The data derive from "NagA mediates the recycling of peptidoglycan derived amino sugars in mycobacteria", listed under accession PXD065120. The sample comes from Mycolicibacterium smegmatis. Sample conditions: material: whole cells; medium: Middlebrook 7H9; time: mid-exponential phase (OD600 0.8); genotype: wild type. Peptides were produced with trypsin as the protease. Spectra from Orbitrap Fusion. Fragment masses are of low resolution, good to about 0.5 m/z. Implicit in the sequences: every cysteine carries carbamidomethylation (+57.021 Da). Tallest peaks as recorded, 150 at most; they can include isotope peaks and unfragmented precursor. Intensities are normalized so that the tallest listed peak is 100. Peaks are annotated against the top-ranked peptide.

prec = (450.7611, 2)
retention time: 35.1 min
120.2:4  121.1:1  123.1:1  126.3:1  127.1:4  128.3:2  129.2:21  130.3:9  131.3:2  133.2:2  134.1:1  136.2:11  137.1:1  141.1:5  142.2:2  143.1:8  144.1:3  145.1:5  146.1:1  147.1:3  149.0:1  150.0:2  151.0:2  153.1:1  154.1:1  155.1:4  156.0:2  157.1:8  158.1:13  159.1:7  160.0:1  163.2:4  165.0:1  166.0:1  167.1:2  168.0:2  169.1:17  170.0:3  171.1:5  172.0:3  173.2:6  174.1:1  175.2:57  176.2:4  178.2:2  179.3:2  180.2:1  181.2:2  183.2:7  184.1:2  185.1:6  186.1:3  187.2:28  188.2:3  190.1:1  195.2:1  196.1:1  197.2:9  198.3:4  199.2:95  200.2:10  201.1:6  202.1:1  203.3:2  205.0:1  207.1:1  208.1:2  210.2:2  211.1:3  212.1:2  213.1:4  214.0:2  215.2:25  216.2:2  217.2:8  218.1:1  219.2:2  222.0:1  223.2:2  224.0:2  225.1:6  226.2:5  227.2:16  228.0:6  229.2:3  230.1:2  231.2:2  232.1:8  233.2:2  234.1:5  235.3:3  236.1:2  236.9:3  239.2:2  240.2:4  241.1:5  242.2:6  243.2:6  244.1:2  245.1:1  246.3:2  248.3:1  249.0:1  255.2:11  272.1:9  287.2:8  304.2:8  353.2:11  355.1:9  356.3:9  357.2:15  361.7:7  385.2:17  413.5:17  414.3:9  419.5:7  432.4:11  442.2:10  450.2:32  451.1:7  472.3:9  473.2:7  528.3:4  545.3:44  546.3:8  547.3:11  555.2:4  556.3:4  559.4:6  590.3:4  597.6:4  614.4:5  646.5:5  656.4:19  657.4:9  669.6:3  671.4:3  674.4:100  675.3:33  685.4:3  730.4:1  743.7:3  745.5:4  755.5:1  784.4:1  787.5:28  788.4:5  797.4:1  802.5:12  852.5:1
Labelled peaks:
175.2 y1 +R
304.2 y2 +E
432.4 y3 +Q
545.3 y4 +L
674.4 y5 +E
787.5 y6 +I
227.2 b2 +LI
356.3 b3 +E
157.1 y1-H2O
158.1 y1-NH3
287.2 y2-NH3
528.3 y4-NH3
656.4 y5-H2O
199.2 a2
546.3 y4 isotope
675.3 y5 isotope
788.4 y6 isotope
Interpretation: LIELQER, confident, 99%
Modifications: none
Chemical formula: C39H69N11O13
Calculated monoisotopic mass: 899.5076 Da
Matched intensity: 42%
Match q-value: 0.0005
Protein: tRNA-2-methylthio-N(6)-dimethylallyladenosine synthase (miaB, A0QVX5)
Location: 388-394
Residues the ladder does not order: none